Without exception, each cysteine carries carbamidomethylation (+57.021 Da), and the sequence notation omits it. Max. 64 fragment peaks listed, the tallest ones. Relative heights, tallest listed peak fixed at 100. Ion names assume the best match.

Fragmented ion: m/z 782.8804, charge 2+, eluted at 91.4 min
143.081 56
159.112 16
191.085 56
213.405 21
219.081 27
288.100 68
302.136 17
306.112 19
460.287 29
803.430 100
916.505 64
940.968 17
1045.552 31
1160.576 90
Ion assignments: a2 = 191.085, b2 = 219.081, b3-H2O = 288.100, internal SVD = 302.136, b3 = 306.112, y4 = 460.287, y7 = 803.430, y8 = 916.505, y9 = 1045.552, y10 = 1160.576
Top hit: SMSVDEIDLDTALR (0.99)
PTMs: none | Precursor mass error: +0.8 ppm | Observed mass: 1563.746 Da | Residues whose order the peaks leave open: S1-M2, D8-D10, T11-R14

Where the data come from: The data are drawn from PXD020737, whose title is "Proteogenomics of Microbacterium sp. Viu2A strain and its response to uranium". Species: Microbacterium sp. Sample details: strain: Viu2A. Digest: trypsin. What were the spectra measured on? Q Exactive HF.